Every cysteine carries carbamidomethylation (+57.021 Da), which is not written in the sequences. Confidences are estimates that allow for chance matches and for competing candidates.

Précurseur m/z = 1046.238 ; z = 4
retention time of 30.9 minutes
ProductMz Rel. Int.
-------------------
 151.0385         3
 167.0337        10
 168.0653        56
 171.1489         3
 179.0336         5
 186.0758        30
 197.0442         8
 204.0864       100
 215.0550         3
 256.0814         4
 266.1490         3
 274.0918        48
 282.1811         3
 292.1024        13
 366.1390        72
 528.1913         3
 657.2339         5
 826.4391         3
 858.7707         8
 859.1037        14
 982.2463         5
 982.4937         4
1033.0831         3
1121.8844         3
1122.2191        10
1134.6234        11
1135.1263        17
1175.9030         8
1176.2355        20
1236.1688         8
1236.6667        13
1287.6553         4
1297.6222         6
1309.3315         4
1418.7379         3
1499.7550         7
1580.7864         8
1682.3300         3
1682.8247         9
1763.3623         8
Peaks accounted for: -
Match: not identified

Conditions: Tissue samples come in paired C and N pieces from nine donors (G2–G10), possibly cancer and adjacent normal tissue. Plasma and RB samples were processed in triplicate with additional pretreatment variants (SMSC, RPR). Protein digestion was performed with trypsin. Acquired with HCD fragmentation.